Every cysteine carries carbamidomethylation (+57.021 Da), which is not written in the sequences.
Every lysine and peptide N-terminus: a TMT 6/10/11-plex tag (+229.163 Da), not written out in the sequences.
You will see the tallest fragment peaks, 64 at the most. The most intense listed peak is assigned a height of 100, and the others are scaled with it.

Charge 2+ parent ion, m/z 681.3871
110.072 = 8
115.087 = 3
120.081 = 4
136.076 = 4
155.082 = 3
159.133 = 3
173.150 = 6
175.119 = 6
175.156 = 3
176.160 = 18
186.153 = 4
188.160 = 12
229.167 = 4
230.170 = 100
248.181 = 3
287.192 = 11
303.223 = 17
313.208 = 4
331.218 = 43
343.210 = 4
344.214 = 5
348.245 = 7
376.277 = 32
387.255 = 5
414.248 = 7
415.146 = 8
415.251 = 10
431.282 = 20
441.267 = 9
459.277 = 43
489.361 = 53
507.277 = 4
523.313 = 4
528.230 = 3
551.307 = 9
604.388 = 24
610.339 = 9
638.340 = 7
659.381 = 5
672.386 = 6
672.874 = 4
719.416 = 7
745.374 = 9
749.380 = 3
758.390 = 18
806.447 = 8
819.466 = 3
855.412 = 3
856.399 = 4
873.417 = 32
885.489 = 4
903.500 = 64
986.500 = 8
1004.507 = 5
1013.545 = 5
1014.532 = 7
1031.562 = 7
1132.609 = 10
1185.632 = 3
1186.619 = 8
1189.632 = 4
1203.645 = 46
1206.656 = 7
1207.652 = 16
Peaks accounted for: 230.170 tag ion, 903.500 y6+, 489.361 y2+, 331.218 b1+, 459.277 b2+, 873.417 b6+, 376.277 y1+, 604.388 y3+, 431.282 a2+, 758.390 b5+, 303.223 a1+, 441.267 b2-H2O+, 415.146 PSDD internal, 986.500 b7+, 806.447 y5+, 1014.532 y7-NH3+, 719.416 y4+, 1031.562 y7+, 672.386 precursor-H2O++, 1013.545 y7-H2O+, 507.277 y7-H2O++, 672.874 precursor-NH3++, 885.489 y6-H2O+, 528.230 PSDDL internal, 855.412 b6-H2O+
Assignment: TQPSDDLK
Certainty: secure
Modifications: only the fixed ones
Error: -0.5 ppm
Cleavages seen: 7 of 7
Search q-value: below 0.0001
Protein: Superoxide dismutase [Mn], mitochondrial (Sod2, Q00637)
Residues: 103-110
Protein's organism: Drosophila melanogaster

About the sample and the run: This sample is of Drosophila melanogaster origin. Sample details: extract: iPOND streptavidin pull-down of EdU-labelled nascent chromatin; multiplexed conditions: EdU pulse and thymidine chase replicates. Proteins were cut into peptides with trypsin. Fragmentation mode: HCD.